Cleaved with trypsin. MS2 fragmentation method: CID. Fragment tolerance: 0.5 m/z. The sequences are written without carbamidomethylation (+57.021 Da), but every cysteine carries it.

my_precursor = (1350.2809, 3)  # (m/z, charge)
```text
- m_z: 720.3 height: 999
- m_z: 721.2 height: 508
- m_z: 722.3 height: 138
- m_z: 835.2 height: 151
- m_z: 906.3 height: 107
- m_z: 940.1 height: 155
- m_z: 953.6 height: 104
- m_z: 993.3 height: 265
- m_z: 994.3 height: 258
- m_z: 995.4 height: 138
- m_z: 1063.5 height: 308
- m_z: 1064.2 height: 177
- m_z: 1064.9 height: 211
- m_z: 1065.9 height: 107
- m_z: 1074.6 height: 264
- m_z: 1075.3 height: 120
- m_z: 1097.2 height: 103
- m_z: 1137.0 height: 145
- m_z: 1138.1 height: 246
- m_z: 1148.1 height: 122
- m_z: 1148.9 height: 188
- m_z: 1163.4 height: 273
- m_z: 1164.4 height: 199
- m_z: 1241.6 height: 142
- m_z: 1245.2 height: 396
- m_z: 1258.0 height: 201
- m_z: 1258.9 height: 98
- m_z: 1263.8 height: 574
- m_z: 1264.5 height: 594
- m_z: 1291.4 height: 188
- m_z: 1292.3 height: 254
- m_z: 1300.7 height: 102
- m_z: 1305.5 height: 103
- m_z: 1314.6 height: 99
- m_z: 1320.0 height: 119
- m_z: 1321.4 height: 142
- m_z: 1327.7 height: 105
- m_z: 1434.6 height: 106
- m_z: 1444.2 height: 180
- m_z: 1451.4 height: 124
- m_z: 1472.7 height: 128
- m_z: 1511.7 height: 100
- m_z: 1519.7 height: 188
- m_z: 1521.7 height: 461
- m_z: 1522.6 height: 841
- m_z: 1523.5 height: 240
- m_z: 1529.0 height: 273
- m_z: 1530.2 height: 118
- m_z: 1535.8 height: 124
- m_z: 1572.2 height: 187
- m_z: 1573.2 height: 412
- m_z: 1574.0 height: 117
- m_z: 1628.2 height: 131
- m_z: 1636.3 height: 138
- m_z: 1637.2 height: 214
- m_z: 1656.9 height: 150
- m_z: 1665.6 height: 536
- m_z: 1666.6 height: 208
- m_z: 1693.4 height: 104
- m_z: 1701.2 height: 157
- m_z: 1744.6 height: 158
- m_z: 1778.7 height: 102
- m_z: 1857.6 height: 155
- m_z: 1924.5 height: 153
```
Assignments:
- y6, 720.3
- y7, 835.2
- y9, 993.3
- y11, 1163.4
- y16, 1693.4
- y20^2+, 1063.5
- y21^2+, 1137.0
- y28^2+, 1521.7
- y30^2+, 1636.3
- y31^2+, 1701.2
- y32^2+, 1744.6
- b20^2+, 1097.2
- b28^2+, 1529.0
- b31^2+, 1665.6
- b26-H2O^2+, 1434.6
- b28-H2O^2+, 1519.7
- y8 or b8, 906.3
- y24^2+ or b23-H2O^2+, 1291.4
- y29^2+ or b29^2+, 1572.2
- y6 13C, 721.2
- y11 13C, 1164.4
Peptide call: FLGPFSEQTPSYLTGEFPGDYGWDTAGLSADPETFAR, carrying a sodium ion in place of a proton (+21.982 Da) at an undetermined site
Confidence: 0.40
Lower-ranked matches: none close
Neutral mass: 4047.821 Da